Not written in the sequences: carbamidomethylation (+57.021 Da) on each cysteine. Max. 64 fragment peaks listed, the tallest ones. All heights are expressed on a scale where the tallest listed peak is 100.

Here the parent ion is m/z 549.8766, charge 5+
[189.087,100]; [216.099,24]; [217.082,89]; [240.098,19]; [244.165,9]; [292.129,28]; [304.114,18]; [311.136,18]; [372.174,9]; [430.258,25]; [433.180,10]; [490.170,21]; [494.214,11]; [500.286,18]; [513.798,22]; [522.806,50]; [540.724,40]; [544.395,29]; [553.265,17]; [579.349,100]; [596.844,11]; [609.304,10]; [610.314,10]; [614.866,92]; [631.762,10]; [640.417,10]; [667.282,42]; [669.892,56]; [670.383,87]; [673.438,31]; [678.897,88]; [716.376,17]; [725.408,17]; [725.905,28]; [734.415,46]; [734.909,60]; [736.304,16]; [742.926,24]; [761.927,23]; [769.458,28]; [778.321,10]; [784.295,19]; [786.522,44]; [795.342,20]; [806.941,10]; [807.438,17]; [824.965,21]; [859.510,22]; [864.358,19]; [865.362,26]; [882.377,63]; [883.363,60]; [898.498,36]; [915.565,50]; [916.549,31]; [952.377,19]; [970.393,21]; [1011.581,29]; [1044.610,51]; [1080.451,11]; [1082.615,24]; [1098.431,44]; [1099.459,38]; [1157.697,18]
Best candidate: SESPDHMVSQYQQALEEIERLKK, probability 99%
Elemental formula: C117H189N33O41S | Precursor error: +1.0 ppm | Organism: Homo sapiens | Precursor neutral mass: 2744.347 Da | Residues whose order the peaks leave open: S1-E2, P4-M7, Q10-Y11, R20-K23
Peak labels: 189.087 = a2 | 216.099 = int SQ | 217.082 = b2 | 292.129 = int QY | 304.114 = b3 | 372.174 = int LEE | 433.180 = b8-18(2+) | 513.798 = y8-18(2+) | 522.806 = y8(2+) | 540.724 = b10-18(2+) | 544.395 = y4 | 579.349 = y9(2+) | 614.866 = y10(2+) | 669.892 = y11-18(2+) | 670.383 = y11-17(2+) | 673.438 = y5 | 678.897 = y11(2+) | 734.415 = y12-17(2+) | 742.926 = y12(2+) | 784.295 = b7 | 786.522 = y6 | 883.363 = b8 | 915.565 = y7 | 952.377 = b9-18 | 970.393 = b9 | 1044.610 = y8 | 1080.451 = b10-18 | 1157.697 = y9

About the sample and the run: The analysed material came from Homo sapiens. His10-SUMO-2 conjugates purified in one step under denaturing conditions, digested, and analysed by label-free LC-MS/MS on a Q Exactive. Conditions of this sample: strain: U2OS; treatment: hydroxyurea; time: 2 h; extract: His10-SUMO-2 conjugate purification (denaturing). Cleavage enzyme: trypsin. Frag. method: HCD.